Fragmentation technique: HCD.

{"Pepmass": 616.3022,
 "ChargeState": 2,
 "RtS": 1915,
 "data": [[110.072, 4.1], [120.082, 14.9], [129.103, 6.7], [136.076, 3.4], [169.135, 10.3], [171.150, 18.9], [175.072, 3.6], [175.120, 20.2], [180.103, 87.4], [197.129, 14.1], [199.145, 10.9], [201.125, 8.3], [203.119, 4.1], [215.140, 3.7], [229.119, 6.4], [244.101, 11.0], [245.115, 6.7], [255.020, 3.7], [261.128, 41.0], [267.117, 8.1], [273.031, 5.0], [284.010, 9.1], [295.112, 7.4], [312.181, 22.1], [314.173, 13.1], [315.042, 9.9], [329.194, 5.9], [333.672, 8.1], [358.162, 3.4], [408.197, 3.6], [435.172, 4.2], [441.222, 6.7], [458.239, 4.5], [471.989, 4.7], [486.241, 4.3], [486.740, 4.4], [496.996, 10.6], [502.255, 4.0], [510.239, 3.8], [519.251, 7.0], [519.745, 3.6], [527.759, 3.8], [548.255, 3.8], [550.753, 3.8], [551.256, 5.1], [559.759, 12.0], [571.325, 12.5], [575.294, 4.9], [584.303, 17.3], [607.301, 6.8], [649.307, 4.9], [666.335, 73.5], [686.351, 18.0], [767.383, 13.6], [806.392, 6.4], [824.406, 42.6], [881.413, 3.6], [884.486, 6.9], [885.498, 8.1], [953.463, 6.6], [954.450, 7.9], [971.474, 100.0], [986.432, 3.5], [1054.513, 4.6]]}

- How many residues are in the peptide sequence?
  10 residues long.

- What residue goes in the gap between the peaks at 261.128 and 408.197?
  The gap equals 147.069 and corresponds to phenylalanine (F), which has a residue mass of 147.068.

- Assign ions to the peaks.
  y1 +R = 175.120 | y2 +H = 312.181 | y3 +E = 441.222 | y5 +PQ = 666.335 | y5++ = 333.672 | y6 +T = 767.383 | y7 +G = 824.406 | y8 +F = 971.474 | y8++ = 486.241 | y9++ +M(+15.99) = 559.759 | b2 +IM(+15.99) = 261.128 | b3 +F = 408.197 | y5-NH3 = 649.307 | y7-H2O = 806.392 | y8-H2O = 953.463 | y8-NH3 = 954.450 | y9-CH4SO = 1054.513 | y9-CH4SO++ = 527.759 | y9-H2O++ = 550.753 | b2-CH4SO = 197.129 | b5-H2O = 548.255 | prec-CH4SO++ = 584.303 | prec-H2O++ = 607.301 | internal-M(+15.99)F-CO = 267.117 | internal-M(+15.99)F = 295.112 | immonium H = 110.072 | immonium F = 120.082 | y8++ isotope = 486.740 | y9-H2O++ isotope = 551.256

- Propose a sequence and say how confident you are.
  IM(+15.99)FGTPQEHR 99%

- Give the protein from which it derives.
  Nuclear receptor coactivator 5 (NCOA5, Q9HCD5), residues 270 to 279.

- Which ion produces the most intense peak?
  m/z: 971.474 | Ion: y8 | Description: the last 8 residues (FGTPQEHR), charge 1+

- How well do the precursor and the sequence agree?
  Calculation gives m/z 616.2980, hence an error of +6.7 ppm.

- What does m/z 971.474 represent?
  Ion: y8. m/z: 971.474. Corresponds to the last 8 residues (FGTPQEHR), charge 1+.